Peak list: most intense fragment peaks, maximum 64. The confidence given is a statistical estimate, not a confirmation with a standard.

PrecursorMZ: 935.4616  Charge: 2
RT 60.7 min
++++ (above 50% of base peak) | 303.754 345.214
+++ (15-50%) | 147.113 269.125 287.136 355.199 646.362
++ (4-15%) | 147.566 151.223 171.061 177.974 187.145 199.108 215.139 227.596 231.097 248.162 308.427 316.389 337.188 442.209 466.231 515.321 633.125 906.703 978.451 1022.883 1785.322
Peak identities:
mz,ion
147.113,y1
248.162,y2
345.214,y3
515.321,y5
646.362,y6
287.136,b3
269.125,b3-H2O
Matches:
* QGTLTEYC[Carbamidomethyl]SALMGLPTK - probable, 90%
Modifications: carbamidomethylation on C8
Share of listed intensity explained: 37%
Cleavages seen: 6 of 16
From protein: Neutrophil cytosolic factor 1 (NCF1, A0A9L0QYV6)
Residues: 91-107
Protein's organism: Equus caballus
Order not shown by the fragments: Q1-T3, L4-L11, G13-L14

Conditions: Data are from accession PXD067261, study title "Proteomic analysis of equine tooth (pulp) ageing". Material from Equus caballus was analysed. Sample conditions: material: dental pulp of cheek tooth; extract: guanidine hydrochloride extract. Proteolytic enzyme: trypsin. Analysis was carried out on Q Exactive HF.